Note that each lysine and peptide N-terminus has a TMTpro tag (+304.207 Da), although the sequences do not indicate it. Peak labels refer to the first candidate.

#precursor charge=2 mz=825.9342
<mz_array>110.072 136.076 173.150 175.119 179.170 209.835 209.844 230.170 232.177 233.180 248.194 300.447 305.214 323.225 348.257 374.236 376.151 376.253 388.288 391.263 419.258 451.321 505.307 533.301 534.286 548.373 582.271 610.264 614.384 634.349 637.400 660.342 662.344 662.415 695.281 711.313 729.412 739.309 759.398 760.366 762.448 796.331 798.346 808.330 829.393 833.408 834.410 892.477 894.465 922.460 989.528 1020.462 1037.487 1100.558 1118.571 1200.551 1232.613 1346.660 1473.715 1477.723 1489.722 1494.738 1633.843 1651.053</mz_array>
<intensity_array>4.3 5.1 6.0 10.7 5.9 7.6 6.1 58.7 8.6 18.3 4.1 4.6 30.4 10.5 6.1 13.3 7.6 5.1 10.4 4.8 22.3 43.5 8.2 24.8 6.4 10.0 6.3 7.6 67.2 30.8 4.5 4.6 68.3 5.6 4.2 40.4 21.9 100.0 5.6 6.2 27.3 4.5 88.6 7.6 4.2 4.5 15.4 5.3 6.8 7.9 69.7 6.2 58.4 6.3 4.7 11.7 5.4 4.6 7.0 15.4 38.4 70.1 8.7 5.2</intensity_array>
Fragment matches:
| m/z | ion |
|---|---|
| 451.321 | y1 |
| 614.384 | y2 |
| 729.412 | y3 |
| 892.477 | y4 |
| 989.528 | y5 |
| 1118.571 | y6 |
| 1232.613 | y7 |
| 419.258 | b1 |
| 533.301 | b2 |
| 662.344 | b3 |
| 759.398 | b4 |
| 922.460 | b5 |
| 1037.487 | b6 |
| 1200.551 | b7 |
| 1100.558 | y6-H2O |
| 1020.462 | b6-NH3 |
| 391.263 | a1 |
| 505.307 | a2 |
| 634.349 | a3 |
| 894.465 | a5 |
| 376.151 | int PYD |
| 136.076 | imm(Y) |
| 305.214 | tag ion |
Best hit: NNEPYDYK [0.99]
Mods: only the fixed ones; Elemental formula: C62[13C]14H113N13[15N]4O23; Mass error: -0.5 ppm; Intensity explained: 44%; Backbone bonds with an ion: 7 of 7; From protein: Kynurenine--oxoglutarate transaminase 3 (KYAT3, Q6YP21); Residues: 389-396; Precursor neutral mass: 1649.854 Da; Order taken from the database: none

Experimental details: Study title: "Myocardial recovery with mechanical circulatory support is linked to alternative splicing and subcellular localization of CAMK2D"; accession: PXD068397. organism=Homo sapiens. Digestion enzyme: trypsin. These spectra were measured on Q Exactive HF-X. Fragment m/z values are singly charged equivalents where a charge could be assigned, and as recorded otherwise.